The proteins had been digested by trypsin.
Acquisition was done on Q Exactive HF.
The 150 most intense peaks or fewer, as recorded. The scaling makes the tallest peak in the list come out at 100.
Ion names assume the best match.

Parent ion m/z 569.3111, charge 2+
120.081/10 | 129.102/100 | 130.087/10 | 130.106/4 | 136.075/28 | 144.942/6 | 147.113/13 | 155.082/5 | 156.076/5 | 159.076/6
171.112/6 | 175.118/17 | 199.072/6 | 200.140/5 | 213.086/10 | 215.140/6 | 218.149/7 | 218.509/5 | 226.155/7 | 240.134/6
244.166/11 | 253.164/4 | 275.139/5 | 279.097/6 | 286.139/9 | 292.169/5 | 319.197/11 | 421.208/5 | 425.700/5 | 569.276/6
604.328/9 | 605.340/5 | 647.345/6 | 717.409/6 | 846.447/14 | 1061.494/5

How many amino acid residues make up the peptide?
Its length is 10 residues.

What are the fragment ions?
147.113 → y1
218.149 → y2
319.197 → y3
604.328 → y6
717.409 → y7
846.447 → y8
292.169 → b2
421.208 → b3
129.102 → y1-H2O
130.087 → y1-NH3
200.140 → y2-H2O
275.139 → b2-NH3
286.139 → int. GLD
136.075 → Imm-Y
130.106 → y1-H2O isotope

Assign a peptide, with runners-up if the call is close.
- YKEIGLDTAK - almost certain, 99%

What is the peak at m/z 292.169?
That's b2 at m/z 292.169, in other words the first 2 residues (YK), charge 1+.

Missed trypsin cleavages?
1; cleavage was missed after K2.